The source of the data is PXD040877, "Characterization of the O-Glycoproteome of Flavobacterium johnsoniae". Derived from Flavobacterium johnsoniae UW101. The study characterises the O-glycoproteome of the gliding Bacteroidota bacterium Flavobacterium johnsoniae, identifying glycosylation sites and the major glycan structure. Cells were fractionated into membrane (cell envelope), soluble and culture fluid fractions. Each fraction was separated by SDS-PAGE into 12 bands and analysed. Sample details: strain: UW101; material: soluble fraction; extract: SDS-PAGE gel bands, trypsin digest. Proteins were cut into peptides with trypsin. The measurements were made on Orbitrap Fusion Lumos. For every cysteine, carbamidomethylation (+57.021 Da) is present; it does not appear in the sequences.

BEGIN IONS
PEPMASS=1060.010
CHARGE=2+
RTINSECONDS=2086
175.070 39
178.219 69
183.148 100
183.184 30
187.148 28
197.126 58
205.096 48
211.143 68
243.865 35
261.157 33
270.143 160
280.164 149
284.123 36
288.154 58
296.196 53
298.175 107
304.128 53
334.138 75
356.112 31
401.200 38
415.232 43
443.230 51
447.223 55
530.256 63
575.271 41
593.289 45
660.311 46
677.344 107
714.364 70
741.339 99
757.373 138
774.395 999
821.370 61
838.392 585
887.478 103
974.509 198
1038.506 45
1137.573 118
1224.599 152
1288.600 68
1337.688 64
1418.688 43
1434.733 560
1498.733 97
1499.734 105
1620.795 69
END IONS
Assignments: 741.339 [y6] | 838.392 [y7 +P] | 1038.506 [y9 +SI] | 1288.600 [y11 +SY] | 1498.733 [y13 +PL] | 175.070 [b2 +SS] | 288.154 [b3 +L] | 443.230 [y4-CH4SO] | 677.344 [y6-CH4SO] | 774.395 [y7-CH4SO] | 821.370 [y7-NH3] | 887.478 [y8-CH4SO] | 974.509 [y9-CH4SO] | 1137.573 [y10-CH4SO] | 1224.599 [y11-CH4SO] | 1337.688 [y12-CH4SO] | 1434.733 [y13-CH4SO] | 1620.795 [y15-CH4SO] | 270.143 [b3-H2O] | 280.164 [internal-PLS-H2O] | 284.123 [internal-GEP] | 298.175 [internal-PLS] | 334.138 [internal-FGE] | 447.223 [internal-LFGE] | 1499.734 [y13 iso1]
Likeliest peptide: SSLFGEPLSYSIPPHAM[Oxidation]NR
Est. probability: 90%
Modifications: oxidation on M17; Bond coverage: 7 of 18; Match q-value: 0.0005; Protein: Peptidase U61, LD-carboxypeptidase A (Fjoh_1218, A5FKL7); Location: 147-165; Species: Flavobacterium johnsoniae; Neutral mass: 2118.005 Da; Stretches of unproven order: F4-E6, P7-L8, S9-Y10, S11-I12, P14-R19